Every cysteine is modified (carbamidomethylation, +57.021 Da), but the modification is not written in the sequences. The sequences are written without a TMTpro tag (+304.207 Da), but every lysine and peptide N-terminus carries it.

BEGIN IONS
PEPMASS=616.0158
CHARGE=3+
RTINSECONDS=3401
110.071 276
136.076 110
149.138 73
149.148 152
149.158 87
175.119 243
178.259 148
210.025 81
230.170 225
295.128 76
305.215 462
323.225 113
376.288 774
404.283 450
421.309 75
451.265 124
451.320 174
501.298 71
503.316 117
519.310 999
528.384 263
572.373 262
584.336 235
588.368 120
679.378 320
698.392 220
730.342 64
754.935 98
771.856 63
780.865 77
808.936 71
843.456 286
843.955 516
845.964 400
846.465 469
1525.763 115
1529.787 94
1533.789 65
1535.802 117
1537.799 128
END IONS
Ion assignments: 175.119 = y1 +R, 451.265 = y3 +LY, 679.378 = y5 +VE, 584.336 = b4++, 698.392 = b6++ +VE, 754.935 = b7++ +L, 136.076 = Y immonium, 305.215 = tag ion
Peptide call: WKEDVELYR
Certainty: firm, 99%
PTMs: only the fixed ones
Calculated monoisotopic mass: 1845.0282 Da
Intensity explained: 21%
Bond coverage: 4 of 8
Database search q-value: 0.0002
Taxon: Mus musculus
Residues the ladder does not order: W1-D4, V5-E6

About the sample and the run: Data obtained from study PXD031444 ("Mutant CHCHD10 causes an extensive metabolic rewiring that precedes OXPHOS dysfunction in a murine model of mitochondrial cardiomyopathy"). Species of origin: Mus musculus. Sample conditions: material: heart. Digested with trypsin. The peptide ions were fragmented by HCD; the mass spectrometer was Orbitrap Fusion Lumos.